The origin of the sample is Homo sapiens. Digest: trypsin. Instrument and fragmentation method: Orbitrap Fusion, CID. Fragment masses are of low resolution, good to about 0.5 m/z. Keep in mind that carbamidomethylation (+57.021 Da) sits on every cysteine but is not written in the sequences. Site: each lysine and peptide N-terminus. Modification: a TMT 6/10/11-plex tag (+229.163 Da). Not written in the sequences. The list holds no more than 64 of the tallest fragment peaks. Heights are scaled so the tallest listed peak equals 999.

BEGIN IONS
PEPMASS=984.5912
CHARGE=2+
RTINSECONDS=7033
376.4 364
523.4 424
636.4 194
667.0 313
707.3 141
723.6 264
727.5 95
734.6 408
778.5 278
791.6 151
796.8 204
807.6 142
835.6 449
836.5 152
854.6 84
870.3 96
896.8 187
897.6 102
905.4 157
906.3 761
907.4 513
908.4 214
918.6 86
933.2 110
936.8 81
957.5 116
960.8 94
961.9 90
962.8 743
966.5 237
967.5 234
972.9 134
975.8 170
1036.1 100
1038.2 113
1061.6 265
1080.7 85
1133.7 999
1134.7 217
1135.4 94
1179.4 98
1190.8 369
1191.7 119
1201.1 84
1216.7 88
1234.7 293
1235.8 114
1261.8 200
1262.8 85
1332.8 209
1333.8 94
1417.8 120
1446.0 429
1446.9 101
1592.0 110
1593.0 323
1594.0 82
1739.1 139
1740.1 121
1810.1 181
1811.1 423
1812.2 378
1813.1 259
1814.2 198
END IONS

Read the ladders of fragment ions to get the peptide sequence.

A neutral mass of 1967.168 Da follows from the precursor at m/z 984.5912 with charge 2+.

Reading from the C-terminal end, the y series starts at water plus a proton (19.018):
y1 376.4: +357.4 = K(+229.16)
y2 523.4: +147.0 = F
y3 636.4: +113.0 = L/I
y5 778.5: +142.1 = a gap consistent with A + A
y? 1133.7: +355.2 = a gap, not read here
y? 1234.7: +101.0 = T
y? 1592.0: +357.3 = K(+229.16)
Last y ion to MH+: 376.2 = F with the terminal +229.16

b ladder from the N-terminus, baseline proton = 1.007:
b2 734.6: +733.6 = a mass that would fit F + K(+229.16), or K(+229.16) + M(+15.99), after taking off the terminal +229.16
b3 835.6: +101.0 = T
b5 1061.6: +226.0 = a mass that would fit E + P, or L/I + L/I
b6 1190.8: +129.2 = E
b7 1261.8: +71.0 = A
b8 1332.8: +71.0 = A
b9 1446.0: +113.2 = L/I
b10 1593.0: +147.0 = F
Step from the final b ion to the whole peptide (MH+ - H2O): 357.2 = K(+229.16)

These singly charged ions give only part of the sequence: FKT[226.0]EAALFK. I and L are not distinguished.

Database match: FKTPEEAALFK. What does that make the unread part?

226.0 = PE (calculated 226.095)
Whole peptide: calculated 1967.170 Da, measured 1967.168.

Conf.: very high
Assigned peaks:
mz,ion
376.4,y1
523.4,y2
636.4,y3
667.0,b8(2+)
723.6,b9(2+)
734.6,b2
778.5,y5
807.6,a3
835.6,b3
836.5,b3 13C
975.8,precursor-18(2+)
1061.6,b5
1133.7,y8
1134.7,y8 13C
1190.8,b6
1191.7,b6 13C
1216.7,y9-18
1234.7,y9
1235.8,y9 13C
1261.8,b7
1262.8,b7 13C
1332.8,b8
1333.8,b8 13C
1446.0,b9
1446.9,b9 13C
1592.0,y10
1593.0,b10
1594.0,b10 13C